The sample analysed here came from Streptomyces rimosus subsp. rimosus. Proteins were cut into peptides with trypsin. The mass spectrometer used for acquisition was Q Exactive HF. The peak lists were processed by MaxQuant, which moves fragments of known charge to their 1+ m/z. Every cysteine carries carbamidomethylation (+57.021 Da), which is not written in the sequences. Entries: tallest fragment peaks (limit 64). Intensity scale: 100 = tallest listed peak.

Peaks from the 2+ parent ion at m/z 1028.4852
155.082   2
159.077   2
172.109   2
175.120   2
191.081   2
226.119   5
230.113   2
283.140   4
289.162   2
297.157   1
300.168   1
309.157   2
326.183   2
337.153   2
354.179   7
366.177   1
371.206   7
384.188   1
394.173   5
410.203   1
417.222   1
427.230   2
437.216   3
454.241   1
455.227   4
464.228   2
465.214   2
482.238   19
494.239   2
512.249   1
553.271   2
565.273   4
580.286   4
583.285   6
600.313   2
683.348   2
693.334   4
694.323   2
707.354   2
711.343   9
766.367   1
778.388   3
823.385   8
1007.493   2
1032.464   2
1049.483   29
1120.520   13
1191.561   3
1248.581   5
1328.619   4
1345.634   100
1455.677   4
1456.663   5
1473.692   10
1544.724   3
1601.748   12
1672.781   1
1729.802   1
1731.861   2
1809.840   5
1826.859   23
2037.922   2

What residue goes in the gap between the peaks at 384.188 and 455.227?
Gap of 71.039 observed, consistent with residue mass 71.037 for alanine (A).

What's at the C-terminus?
Arginine, R.

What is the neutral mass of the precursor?
2054.956 Da, from (m/z − 1.00728) × 2.

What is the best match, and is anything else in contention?
1. TGAPGAGAQPGAAPEGWYQNR | 0.99

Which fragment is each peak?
[(155.082, "internal PG"), (159.077, "b2"), (175.120, "y1"), (226.119, "internal QP"), (230.113, "b3"), (283.140, "internal QPG"), (289.162, "y2"), (297.157, "internal AQP"), (309.157, "b4-H2O"), (354.179, "internal GAQP"), (366.177, "b5-H2O"), (384.188, "b5"), (417.222, "y3"), (427.230, "a6"), (437.216, "b6-H2O"), (455.227, "b6"), (482.238, "internal PGAGAQ"), (494.239, "b7-H2O"), (512.249, "b7"), (565.273, "b8-H2O"), (580.286, "y4"), (583.285, "b8"), (683.348, "a9"), (693.334, "b9-H2O"), (694.323, "b9-NH3"), (711.343, "b9"), (766.367, "y5"), (823.385, "y6"), (1007.493, "b13"), (1032.464, "y8-NH3"), (1049.483, "y8"), (1120.520, "y9"), (1191.561, "y10"), (1248.581, "y11"), (1328.619, "y12-NH3"), (1345.634, "y12"), (1455.677, "y13-H2O"), (1456.663, "y13-NH3"), (1473.692, "y13"), (1544.724, "y14"), (1601.748, "y15"), (1672.781, "y16"), (1729.802, "y17"), (1809.840, "y18-NH3"), (1826.859, "y18")]